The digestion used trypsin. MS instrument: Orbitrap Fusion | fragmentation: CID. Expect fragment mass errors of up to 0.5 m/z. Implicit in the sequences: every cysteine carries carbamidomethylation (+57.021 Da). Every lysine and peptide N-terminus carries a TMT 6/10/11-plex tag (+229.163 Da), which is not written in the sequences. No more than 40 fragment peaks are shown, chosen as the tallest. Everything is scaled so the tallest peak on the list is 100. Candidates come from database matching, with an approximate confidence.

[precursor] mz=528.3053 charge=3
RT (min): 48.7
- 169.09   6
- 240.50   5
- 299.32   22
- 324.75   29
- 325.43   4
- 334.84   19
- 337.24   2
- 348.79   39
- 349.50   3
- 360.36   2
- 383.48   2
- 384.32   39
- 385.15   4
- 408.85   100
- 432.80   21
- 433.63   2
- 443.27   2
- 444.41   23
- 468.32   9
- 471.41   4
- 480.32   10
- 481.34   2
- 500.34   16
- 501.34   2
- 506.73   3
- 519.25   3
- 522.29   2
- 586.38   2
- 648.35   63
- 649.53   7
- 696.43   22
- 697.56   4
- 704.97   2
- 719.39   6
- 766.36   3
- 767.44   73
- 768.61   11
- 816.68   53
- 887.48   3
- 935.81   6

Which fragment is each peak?
y4+ (480.32) | y6+ (648.35) | y6++ (324.75) | y7+ (719.39) | y8++ (408.85) | y9+ (887.48) | y9++ (444.41) | b3+ (443.27) | b4+ (500.34) | b5++ (299.32) | b6+ (696.43) | b6++ (348.79) | b7+ (767.44) | b7++ (384.32) | b8++ (432.80) | b9++ (468.32) | b14++ (704.97) | y4+ M+1 (481.34) | b4+ M+1 (501.34) | y6+ M+1 (649.53) | b6+ M+1 (697.56) | b7+ M+1 (768.61)

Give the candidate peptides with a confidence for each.
- AAAGPVAPAPAPAHR (confidence 99%)

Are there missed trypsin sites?
Count: 0.

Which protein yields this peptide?
Translation elongation factor 1-alpha (PAPYR_2091, A0ABQ8UT54), residues 649 to 663.

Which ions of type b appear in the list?
b3, b4, b5, b6, b7, b8, b9 and b14.

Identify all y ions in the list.
y4, y6, y7, y8 and y9.